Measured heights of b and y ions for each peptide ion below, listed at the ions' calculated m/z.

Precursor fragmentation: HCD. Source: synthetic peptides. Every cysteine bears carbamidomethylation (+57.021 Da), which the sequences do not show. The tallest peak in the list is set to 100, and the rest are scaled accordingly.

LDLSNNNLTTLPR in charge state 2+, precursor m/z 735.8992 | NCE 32
175.119 = 11 = y(1) | 229.118 = 47 = b(2) | 272.172 = 100 = y(2) | 342.202 = 11 = b(3) | 385.256 = 32 = y(3)
429.234 = 6 = b(4) | 464.764 = 1 = y(8)²⁺ | 486.303 = 44 = y(4) | 565.302 = 1 = y(10)²⁺ | 587.351 = 88 = y(5)
621.844 = 3 = y(11)²⁺ | 657.320 = 3 = b(6) | 700.435 = 45 = y(6) | 771.363 = 3 = b(7) | 814.478 = 44 = y(7)
884.447 = 3 = b(8) | 928.521 = 50 = y(8) | 1042.564 = 62 = y(9) | 1086.543 = 1 = b(10) | 1129.596 = 95 = y(10)
1242.680 = 14 = y(11) | 1357.707 = 11 = y(12)

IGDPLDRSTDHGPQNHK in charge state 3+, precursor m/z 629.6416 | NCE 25
147.113 = 52 = y(1) | 286.140 = 25 = b(3) | 340.677 = 27 = y(6)²⁺ | 409.207 = 90 = y(7)²⁺ | 604.289 = 17 = b(11)²⁺
611.304 = 29 = b(6) | 623.326 = 23 = y(5) | 632.799 = 51 = b(12)²⁺ | 638.811 = 67 = y(11)²⁺ | 680.347 = 24 = y(6)
801.393 = 100 = y(14)²⁺ | 802.377 = 21 = b(15)²⁺ | 858.906 = 17 = y(15)²⁺ | 870.906 = 50 = b(16)²⁺ | 887.417 = 79 = y(16)²⁺
1070.511 = 62 = b(10)

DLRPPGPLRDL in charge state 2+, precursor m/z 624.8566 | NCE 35
132.102 = 2 = y(1) | 229.118 = 7 = b(2) | 247.129 = 3 = y(2) | 307.187 = 1 = y(5)²⁺ | 318.677 = 1 = b(6)²⁺
367.203 = 4 = b(7)²⁺ | 384.224 = 7 = y(7)²⁺ | 385.219 = 36 = b(3) | 403.230 = 1 = y(3) | 423.745 = 1 = b(8)²⁺
432.751 = 25 = y(8)²⁺ | 482.272 = 1 = b(4) | 501.796 = 13 = b(9)²⁺ | 510.801 = 59 = y(9)²⁺ | 516.314 = 1 = y(4)
559.309 = 11 = b(10)²⁺ | 567.343 = 100 = y(10)²⁺ | 613.367 = 3 = y(5) | 636.346 = 14 = b(6) | 670.388 = 5 = y(6)
733.399 = 4 = b(7) | 767.441 = 11 = y(7) | 846.483 = 7 = b(8) | 864.494 = 58 = y(8)

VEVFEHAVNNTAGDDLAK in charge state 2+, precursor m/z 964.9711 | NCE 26
147.113 = 34 = y(1) | 218.150 = 51 = y(2) | 229.118 = 60 = b(2) | 328.187 = 46 = b(3) | 331.234 = 52 = y(3)
446.261 = 37 = y(4) | 475.255 = 19 = b(4) | 604.298 = 23 = b(5) | 618.309 = 29 = y(6) | 663.326 = 73 = y(13)²⁺
689.346 = 19 = y(7) | 727.847 = 23 = y(14)²⁺ | 741.357 = 65 = b(6) | 742.344 = 21 = b(14)²⁺ | 790.394 = 17 = y(8)
799.858 = 17 = b(15)²⁺ | 801.381 = 71 = y(15)²⁺ | 812.394 = 88 = b(7) | 850.916 = 65 = y(16)²⁺ | 904.437 = 31 = y(9)
911.462 = 70 = b(8) | 1018.480 = 84 = y(10) | 1025.505 = 20 = b(9) | 1117.548 = 94 = y(11) | 1139.548 = 17 = b(10)
1188.585 = 91 = y(12) | 1240.596 = 16 = b(11) | 1311.633 = 17 = b(12) | 1325.644 = 100 = y(13) | 1454.687 = 22 = y(14)
1483.681 = 25 = b(14) | 1598.708 = 21 = b(15) | 1711.792 = 16 = b(16) | 1782.829 = 18 = b(17)

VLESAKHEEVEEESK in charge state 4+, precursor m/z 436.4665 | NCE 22
147.113 = 4 = y(1) | 213.160 = 9 = b(2) | 234.145 = 13 = y(2) | 341.842 = 10 = b(9)³⁺ | 360.674 = 3 = y(6)²⁺
363.187 = 7 = y(3) | 374.865 = 6 = b(10)³⁺ | 417.879 = 11 = b(11)³⁺ | 460.893 = 3 = b(12)³⁺ | 467.888 = 3 = y(12)³⁺
492.230 = 16 = y(4) | 510.902 = 28 = y(13)³⁺ | 512.259 = 17 = b(9)²⁺ | 548.597 = 100 = y(14)³⁺ | 561.793 = 9 = b(10)²⁺
621.273 = 14 = y(5) | 626.314 = 9 = b(11)²⁺ | 690.836 = 4 = b(12)²⁺ | 701.328 = 11 = y(12)²⁺ | 720.341 = 3 = y(6)

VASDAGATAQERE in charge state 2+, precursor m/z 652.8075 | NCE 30
148.060 = 1 = y(1) | 171.113 = 48 = b(2) | 258.145 = 12 = b(3) | 304.162 = 9 = y(2) | 367.177 = 1 = y(6)²⁺
373.172 = 16 = b(4) | 402.696 = 1 = y(7)²⁺ | 431.207 = 1 = y(8)²⁺ | 433.204 = 11 = y(3) | 444.209 = 11 = b(5)
466.725 = 5 = y(9)²⁺ | 501.230 = 5 = b(6) | 524.239 = 1 = y(10)²⁺ | 561.263 = 18 = y(4) | 567.755 = 6 = y(11)²⁺
572.267 = 5 = b(7) | 579.281 = 1 = b(12)²⁺ | 603.273 = 3 = y(12)²⁺ | 632.300 = 34 = y(5) | 673.315 = 2 = b(8)
733.348 = 61 = y(6) | 744.352 = 1 = b(9) | 804.385 = 26 = y(7) | 861.406 = 100 = y(8) | 872.411 = 1 = b(10)
932.443 = 38 = y(9) | 1047.470 = 19 = y(10) | 1134.502 = 48 = y(11) | 1205.539 = 11 = y(12)

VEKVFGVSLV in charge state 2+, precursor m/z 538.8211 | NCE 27
118.086 = 26 = y(1) | 229.118 = 25 = b(2) | 231.170 = 67 = y(2) | 318.202 = 40 = y(3) | 357.213 = 13 = b(3)
380.224 = 4 = b(7)²⁺ | 423.740 = 18 = b(8)²⁺ | 456.282 = 25 = b(4) | 474.292 = 8 = y(5) | 480.282 = 9 = b(9)²⁺
603.350 = 32 = b(5) | 621.361 = 14 = y(6) | 660.372 = 13 = b(6) | 720.429 = 4 = y(7) | 759.440 = 67 = b(7)
846.472 = 100 = b(8) | 848.524 = 47 = y(8) | 959.556 = 31 = b(9) | 977.567 = 20 = y(9)